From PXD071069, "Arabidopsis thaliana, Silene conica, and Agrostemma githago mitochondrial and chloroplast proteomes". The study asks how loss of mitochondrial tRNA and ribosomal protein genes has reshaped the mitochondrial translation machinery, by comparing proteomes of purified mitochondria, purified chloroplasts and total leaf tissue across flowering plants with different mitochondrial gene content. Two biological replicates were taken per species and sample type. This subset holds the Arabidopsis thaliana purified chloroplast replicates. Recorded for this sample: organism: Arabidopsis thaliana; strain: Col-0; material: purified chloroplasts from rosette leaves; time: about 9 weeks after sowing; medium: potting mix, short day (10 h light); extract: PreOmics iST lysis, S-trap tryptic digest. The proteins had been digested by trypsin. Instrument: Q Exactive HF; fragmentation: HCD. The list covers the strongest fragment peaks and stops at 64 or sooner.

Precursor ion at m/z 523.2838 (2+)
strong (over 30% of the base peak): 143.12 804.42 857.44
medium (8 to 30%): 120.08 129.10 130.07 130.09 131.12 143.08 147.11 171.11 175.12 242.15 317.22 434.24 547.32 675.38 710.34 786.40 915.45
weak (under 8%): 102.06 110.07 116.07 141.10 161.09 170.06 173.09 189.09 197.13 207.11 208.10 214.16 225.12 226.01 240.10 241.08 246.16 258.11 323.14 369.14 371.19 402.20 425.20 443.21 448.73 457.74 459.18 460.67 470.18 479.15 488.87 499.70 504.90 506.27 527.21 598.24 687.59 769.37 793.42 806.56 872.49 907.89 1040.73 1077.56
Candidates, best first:
* QLEGALSATR	fair, 75%
* LQEGALSATR	speculative, 5%
Two adjacent residues could be the other way round.
Measured neutral mass: 1044.553 Da
Interpreted peaks (top candidate):
102.06	imm. E
175.12	y1
214.16	a2
225.12	b2-NH3
240.10	int(EGA-H2O)
242.15	b2
258.11	int(EGA)
371.19	b3
434.24	y4
547.32	y5
675.38	y7
804.42	y8